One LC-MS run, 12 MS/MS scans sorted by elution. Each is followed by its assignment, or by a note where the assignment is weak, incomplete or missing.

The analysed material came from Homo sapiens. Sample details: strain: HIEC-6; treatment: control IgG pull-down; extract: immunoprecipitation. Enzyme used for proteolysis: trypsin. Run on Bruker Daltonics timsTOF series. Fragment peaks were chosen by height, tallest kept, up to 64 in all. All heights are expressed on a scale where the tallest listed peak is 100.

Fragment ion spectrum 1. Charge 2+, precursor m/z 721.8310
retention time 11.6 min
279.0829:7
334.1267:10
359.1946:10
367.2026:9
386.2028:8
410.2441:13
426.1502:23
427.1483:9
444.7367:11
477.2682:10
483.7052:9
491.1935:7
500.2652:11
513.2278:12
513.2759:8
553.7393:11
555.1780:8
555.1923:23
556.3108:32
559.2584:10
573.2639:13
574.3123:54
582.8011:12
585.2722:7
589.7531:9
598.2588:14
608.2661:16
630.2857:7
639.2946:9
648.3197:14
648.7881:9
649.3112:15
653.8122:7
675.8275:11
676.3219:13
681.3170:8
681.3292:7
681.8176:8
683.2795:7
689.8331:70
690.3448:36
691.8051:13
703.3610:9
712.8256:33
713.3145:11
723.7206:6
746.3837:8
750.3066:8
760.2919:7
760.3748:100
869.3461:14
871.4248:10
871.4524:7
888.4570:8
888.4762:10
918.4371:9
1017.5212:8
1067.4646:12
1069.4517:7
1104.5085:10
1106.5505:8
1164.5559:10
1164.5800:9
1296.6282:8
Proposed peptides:
- M[+15.9949]MFEKGEPTQTK (confidence 95%)
- MM[+15.9949]FEKGEPTQTK (confidence 5%)
Too few site-determining ions to place the modification firmly.
Calculated mass: 1441.6581 Da | Mass error: -7.4 ppm | Cleavages seen: 11 of 11 | Order not fixed by the main ion series: none
Peak identities, taking the likeliest candidate:
760.3748,y7
689.8331,precursor-CH4SO++
574.3123,y5
712.8256,precursor-H2O++
556.3108,y5-H2O
426.1502,b3
555.1923,b4
598.2588,b10++
648.3197,y11++
869.3461,b7
1067.4646,b9
582.8011,y10++
500.2652,y9-H2O++
713.3145,precursor-NH3++
444.7367,y8++
359.1946,y3-NH3
477.2682,y4
888.4762,y8
483.7052,b8++
1164.5800,y10
589.7531,b10-NH3++
703.3610,y6
648.7881,b11++
1017.5212,y9
491.1935,b4-CH4SO
683.2795,b5
871.4524,y8-NH3
279.0829,b2

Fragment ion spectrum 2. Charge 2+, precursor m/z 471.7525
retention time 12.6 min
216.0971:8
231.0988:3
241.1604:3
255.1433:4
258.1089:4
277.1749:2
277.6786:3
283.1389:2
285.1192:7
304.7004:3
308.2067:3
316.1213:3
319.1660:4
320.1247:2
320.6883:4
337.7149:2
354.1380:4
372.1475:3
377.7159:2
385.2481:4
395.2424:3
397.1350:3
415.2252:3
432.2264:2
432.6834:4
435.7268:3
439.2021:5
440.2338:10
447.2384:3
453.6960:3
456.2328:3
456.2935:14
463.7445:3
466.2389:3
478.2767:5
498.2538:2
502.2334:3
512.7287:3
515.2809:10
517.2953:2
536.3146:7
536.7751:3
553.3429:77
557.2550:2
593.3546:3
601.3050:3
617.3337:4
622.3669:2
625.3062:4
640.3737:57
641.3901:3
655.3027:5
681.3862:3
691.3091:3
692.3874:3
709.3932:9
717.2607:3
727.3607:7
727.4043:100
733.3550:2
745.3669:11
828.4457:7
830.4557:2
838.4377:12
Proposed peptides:
- NTSSPALPR (confidence 99%)
Calculated mass: 941.4930 Da | Mass error: -2.8 ppm | Cleavages seen: 6 of 8 | Order not fixed by the main ion series: L7-R9
Peak identities:
727.4043,y7
553.3429,y5
640.3737,y6
456.2935,y4
709.3932,y7-H2O
216.0971,b2
536.3146,y5-NH3
285.1192,b3-H2O
828.4457,y8
255.1433,y2-NH3
320.6883,y6++
385.2481,y3
372.1475,b4-H2O
277.1749,y5++
622.3669,y6-H2O

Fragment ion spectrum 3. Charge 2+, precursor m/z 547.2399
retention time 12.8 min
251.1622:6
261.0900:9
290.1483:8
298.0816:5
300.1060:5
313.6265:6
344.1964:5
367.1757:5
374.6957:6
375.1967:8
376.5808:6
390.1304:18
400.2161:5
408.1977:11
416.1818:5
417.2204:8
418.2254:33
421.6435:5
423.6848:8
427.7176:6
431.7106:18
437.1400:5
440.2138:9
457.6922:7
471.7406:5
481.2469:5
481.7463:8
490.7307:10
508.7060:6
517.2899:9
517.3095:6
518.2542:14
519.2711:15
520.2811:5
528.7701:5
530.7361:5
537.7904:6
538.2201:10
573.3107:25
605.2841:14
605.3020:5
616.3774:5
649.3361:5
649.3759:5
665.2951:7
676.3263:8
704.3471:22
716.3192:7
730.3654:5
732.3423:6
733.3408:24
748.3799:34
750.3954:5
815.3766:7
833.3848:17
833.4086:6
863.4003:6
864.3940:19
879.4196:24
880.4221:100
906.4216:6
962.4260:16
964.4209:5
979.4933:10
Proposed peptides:
- MEEMGVQGGR (confidence 99%)
Calculated mass: 1092.4692 Da | Mass error: -3.6 ppm | Cleavages seen: 5 of 9 | Order not fixed by the main ion series: G5-V6, Q7-R10
Peak identities:
573.3107,y6
704.3471,y7
390.1304,b3
833.3848,y8
962.4260,y9
408.1977,y8-H2O++
261.0900,b2
417.2204,y4
815.3766,y8-H2O
Likely interfering peptide: IVMTQTPSSK (2+, m/z 546.29): b3 344.1964, y4 418.2254, y5 519.2711, y7 748.3799, y8 879.4196

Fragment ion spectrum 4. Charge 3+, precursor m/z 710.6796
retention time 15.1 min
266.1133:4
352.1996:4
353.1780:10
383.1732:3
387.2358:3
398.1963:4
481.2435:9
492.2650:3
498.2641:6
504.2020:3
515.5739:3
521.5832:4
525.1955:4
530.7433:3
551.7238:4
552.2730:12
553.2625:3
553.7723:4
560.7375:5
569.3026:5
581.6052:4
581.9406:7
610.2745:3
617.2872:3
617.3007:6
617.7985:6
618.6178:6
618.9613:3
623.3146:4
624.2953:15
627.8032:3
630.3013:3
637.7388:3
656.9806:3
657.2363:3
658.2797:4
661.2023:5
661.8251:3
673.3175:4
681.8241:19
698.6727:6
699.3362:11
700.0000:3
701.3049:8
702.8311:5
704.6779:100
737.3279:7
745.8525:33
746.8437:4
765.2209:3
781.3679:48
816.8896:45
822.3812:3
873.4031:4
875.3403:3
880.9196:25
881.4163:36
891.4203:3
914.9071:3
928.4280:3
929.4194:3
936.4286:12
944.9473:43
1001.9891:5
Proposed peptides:
- QLQQAAQEQAALREEC[+57.0215]TR (confidence 90%)
Calculated mass: 2129.0284 Da | Mass error: -5.3 ppm | Cleavages seen: 7 of 17 | Order not fixed by the main ion series: Q1-L2, Q9-R18
Peak identities:
704.6779,precursor-H2O+++
781.3679,y13++
816.8896,y14++
944.9473,y16++
881.4163,y15++ 13C
745.8525,y12++
880.9196,y15++
681.8241,y11++
552.2730,b5-NH3
936.4286,y16-NH3++
353.1780,b3-NH3
481.2435,b4-NH3
617.7985,y10++ 13C
498.2641,b4
617.3007,y10++
569.3026,b5
623.3146,b6-NH3
352.1996,b3-H2O
630.3013,y16+++

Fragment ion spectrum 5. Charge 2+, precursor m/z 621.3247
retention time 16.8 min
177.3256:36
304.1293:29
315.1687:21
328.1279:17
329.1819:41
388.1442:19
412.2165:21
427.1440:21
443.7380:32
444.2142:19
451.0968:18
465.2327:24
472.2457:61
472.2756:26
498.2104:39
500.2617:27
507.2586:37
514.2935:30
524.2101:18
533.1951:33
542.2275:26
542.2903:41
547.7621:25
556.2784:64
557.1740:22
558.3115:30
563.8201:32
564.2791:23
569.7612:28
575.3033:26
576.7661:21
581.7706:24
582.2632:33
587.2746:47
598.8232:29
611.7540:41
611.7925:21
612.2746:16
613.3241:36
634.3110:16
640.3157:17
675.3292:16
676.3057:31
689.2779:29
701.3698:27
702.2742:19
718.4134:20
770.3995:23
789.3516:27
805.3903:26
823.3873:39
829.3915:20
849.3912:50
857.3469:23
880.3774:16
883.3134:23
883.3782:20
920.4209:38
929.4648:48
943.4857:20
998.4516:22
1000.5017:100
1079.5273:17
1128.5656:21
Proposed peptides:
- IQGGSVLDPAER (confidence 99%)
Calculated mass: 1240.6412 Da | Mass error: -5.1 ppm | Cleavages seen: 7 of 11 | Order not fixed by the main ion series: S5-V6, P9-R12
Peak identities:
1000.5017,y10
556.2784,y11-NH3++
472.2457,y4
587.2746,y5
542.2903,b6
443.7380,y8++
514.2935,a6
770.3995,b8
1128.5656,y11
943.4857,y9

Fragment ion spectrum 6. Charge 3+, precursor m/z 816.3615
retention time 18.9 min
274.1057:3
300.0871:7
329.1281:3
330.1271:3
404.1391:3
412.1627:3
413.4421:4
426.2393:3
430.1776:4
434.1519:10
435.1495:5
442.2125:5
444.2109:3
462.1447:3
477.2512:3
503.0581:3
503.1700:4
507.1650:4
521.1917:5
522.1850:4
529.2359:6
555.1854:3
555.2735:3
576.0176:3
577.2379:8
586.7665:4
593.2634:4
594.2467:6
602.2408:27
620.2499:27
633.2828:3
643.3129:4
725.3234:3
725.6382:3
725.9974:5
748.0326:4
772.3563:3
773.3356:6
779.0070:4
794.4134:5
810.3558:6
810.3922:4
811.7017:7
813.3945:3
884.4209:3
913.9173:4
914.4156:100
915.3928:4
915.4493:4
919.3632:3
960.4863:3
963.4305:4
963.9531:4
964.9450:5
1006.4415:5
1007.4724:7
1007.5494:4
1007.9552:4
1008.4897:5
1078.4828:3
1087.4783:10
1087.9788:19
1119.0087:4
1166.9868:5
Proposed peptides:
- LC[+57.0215]C[+57.0215]SVPTSPATTIC[+57.0215]SSDKFC[+57.0215]R (confidence 90%)
Calculated mass: 2446.0749 Da | Mass error: -5.0 ppm | Cleavages seen: 5 of 20 | Order not fixed by the main ion series: L1-C2, P6-T12, I13-R21
Peak identities:
914.4156,y16++
620.2499,b5
602.2408,b5-H2O
1087.9788,y19++ 13C
434.1519,b3
1087.4783,y19++
1007.4724,y18++
810.3558,precursor-H2O+++
521.1917,b4
503.1700,b4-H2O
963.9531,y17++
507.1650,C[+57.0215]C[+57.0215]SV internal
586.7665,y9++
725.3234,y19+++
1078.4828,y19-H2O++
555.2735,PTSPAT internal

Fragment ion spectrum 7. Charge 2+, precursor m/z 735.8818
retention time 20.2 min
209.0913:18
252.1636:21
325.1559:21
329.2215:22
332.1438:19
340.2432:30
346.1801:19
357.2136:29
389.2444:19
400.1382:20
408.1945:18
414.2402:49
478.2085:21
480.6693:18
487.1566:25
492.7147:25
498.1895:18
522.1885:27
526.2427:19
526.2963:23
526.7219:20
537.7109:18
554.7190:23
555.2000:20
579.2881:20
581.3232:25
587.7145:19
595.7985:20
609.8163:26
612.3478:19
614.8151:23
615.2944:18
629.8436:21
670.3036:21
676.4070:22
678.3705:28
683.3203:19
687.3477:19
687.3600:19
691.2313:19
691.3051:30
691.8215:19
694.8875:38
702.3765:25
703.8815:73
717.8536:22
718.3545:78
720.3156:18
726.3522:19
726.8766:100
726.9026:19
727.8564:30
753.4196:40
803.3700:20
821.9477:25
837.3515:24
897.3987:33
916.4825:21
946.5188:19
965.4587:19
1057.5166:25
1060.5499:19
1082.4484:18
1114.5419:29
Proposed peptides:
- DKLGPEIPLAM[+15.9949]DR (confidence 90%)
Calculated mass: 1469.7548 Da | Mass error: -3.9 ppm | Cleavages seen: 4 of 12 | Order not fixed by the main ion series: K2-L3, P5-I7, P8-R13
Peak identities:
726.8766,precursor-H2O++
718.3545,y6
703.8815,precursor-CH4SO++
414.2402,b4
753.4196,b7
357.2136,b3
1114.5419,y10
678.3705,y12++
1057.5166,y9
329.2215,a3
946.5188,b9-NH3

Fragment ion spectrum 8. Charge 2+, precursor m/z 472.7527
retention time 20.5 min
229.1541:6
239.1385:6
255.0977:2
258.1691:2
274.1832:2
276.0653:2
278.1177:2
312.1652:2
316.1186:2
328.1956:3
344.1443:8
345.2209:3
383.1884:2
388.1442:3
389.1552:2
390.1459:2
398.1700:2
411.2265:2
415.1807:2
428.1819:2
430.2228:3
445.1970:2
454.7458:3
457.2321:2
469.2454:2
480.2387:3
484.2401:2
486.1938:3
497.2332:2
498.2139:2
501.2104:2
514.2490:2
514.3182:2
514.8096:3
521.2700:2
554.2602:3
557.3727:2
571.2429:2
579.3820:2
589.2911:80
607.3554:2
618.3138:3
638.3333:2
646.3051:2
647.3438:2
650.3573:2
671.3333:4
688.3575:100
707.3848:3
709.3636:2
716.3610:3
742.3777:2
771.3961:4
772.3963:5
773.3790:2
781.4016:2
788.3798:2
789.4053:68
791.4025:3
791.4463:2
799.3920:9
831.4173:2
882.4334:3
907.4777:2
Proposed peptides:
- [+42.0106]-LDESLAVR (confidence 70%)
Peak identities:
789.4053,y7
772.3963,y7-NH3
771.3961,y7-H2O
671.3333,b6
345.2209,y3
328.1956,y3-NH3
274.1832,y2

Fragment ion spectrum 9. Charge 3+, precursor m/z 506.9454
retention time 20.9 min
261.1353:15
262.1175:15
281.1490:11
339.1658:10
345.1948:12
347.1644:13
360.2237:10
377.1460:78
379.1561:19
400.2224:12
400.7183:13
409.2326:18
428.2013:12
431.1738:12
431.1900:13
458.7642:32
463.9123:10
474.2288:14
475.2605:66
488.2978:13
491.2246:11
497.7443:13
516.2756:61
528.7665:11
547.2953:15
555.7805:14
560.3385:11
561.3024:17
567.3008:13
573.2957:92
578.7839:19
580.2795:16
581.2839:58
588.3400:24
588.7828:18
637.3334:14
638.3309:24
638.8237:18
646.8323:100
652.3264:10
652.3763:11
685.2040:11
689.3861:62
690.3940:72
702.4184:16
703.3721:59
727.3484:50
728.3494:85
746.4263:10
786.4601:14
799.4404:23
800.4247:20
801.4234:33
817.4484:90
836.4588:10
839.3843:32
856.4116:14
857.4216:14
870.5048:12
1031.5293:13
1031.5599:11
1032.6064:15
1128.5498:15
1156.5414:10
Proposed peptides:
- LLFNDVQTLKDGR (confidence 99%)
Calculated mass: 1517.8202 Da | Mass error: -3.8 ppm | Cleavages seen: 10 of 12 | Order not fixed by the main ion series: D11-R13
Peak identities:
646.8323,y11++
573.2957,y10++
817.4484,y7
377.1460,FND internal
475.2605,y4
689.3861,y6
516.2756,y9++
703.3721,y12++
458.7642,y8++
638.3309,y11-NH3++
588.3400,y5
799.4404,y7-H2O
800.4247,y7-NH3
409.2326,y7++
262.1175,FN internal
1128.5498,y10-NH3
347.1644,y3
400.7183,y7-NH3++
400.2224,y7-H2O++
345.1948,y6++
1031.5599,y9

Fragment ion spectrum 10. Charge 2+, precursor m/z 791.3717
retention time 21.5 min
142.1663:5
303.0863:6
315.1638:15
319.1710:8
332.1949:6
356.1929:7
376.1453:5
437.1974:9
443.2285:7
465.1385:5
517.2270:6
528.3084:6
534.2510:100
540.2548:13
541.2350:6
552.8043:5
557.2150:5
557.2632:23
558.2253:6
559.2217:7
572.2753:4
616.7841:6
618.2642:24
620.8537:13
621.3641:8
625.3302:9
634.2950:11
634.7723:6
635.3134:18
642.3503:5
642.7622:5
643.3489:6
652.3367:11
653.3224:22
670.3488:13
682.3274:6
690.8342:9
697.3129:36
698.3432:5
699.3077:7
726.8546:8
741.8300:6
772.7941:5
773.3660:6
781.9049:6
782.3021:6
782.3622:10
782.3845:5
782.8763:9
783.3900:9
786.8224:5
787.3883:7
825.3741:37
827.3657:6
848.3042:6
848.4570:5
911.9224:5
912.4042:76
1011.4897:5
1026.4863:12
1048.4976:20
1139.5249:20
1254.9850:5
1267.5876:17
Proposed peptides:
- NSLQNLSQYPMMR (confidence 99%)
Calculated mass: 1580.7439 Da | Mass error: -9.5 ppm | Cleavages seen: 9 of 12 | Order not fixed by the main ion series: N1-S2, M11-R13
Peak identities:
534.2510,y4
912.4042,y7
825.3741,y6
697.3129,y5
557.2632,b5
653.3224,b6-NH3
1048.4976,b9
1139.5249,y9
1267.5876,y10
315.1638,b3
670.3488,b6
634.2950,y10++
652.3367,b6-H2O
782.3622,precursor-H2O++
437.1974,y3
690.8342,y11++
356.1929,LQN internal
443.2285,b4
682.3274,y11-NH3++
517.2270,y4-NH3
642.3503,a6

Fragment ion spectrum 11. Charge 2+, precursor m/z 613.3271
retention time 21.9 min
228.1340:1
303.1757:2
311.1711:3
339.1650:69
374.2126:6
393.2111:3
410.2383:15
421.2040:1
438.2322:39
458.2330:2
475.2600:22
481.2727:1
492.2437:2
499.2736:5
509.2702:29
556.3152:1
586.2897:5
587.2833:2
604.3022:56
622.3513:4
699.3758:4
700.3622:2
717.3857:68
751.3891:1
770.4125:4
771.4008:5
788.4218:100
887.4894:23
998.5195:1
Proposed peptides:
- [-17.0265]-QVQVALETAQR (confidence 99%)
Calculated mass: 1224.6463 Da | Mass error: -5.4 ppm | Cleavages seen: 7 of 10 | Order not fixed by the main ion series: Q1-Q3, Q10-R11
Peak identities:
788.4218,y7
339.1650,b3
717.3857,y6
604.3022,y5
438.2322,b4
509.2702,b5
887.4894,y8
475.2600,y4
410.2383,a4
374.2126,y3
499.2736,y9-H2O++
771.4008,y7-NH3
586.2897,y5-H2O
770.4125,y7-H2O
622.3513,b6
699.3758,y6-H2O
311.1711,a3
700.3622,y6-NH3
458.2330,y4-NH3
303.1757,y2
492.2437,b5-NH3
751.3891,b7
998.5195,y9-NH3
228.1340,VQ internal
421.2040,b4-NH3
481.2727,a5

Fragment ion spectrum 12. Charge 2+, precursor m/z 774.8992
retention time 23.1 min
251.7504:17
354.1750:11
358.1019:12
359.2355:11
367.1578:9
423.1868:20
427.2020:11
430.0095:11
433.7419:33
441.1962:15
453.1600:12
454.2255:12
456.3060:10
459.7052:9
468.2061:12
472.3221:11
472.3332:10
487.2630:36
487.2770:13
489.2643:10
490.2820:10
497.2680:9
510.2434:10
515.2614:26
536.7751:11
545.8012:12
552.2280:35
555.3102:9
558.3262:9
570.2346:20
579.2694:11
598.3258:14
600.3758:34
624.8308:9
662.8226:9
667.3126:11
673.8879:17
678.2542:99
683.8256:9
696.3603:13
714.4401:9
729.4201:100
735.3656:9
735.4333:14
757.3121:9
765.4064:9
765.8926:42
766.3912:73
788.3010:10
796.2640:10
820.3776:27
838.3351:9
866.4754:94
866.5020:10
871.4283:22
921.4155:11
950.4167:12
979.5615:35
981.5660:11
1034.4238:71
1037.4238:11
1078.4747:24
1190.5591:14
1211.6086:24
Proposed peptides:
- [-17.0265]-QELSELHEQLLAR (confidence 99%)
Calculated mass: 1547.7944 Da | Mass error: -6.8 ppm | Cleavages seen: 8 of 12 | Order not fixed by the main ion series: Q1-L3, L11-R13
Peak identities:
729.4201,y6
866.4754,y7
766.3912,precursor-NH3++
765.8926,precursor-H2O++
552.2280,b5-H2O
979.5615,y8
600.3758,y5
433.7419,y7++
820.3776,b7
423.1868,b4-H2O
570.2346,b5
441.1962,b4
598.3258,y10++
1190.5591,b10
545.8012,y9-H2O++
472.3221,y4
359.2355,y3
490.2820,y8++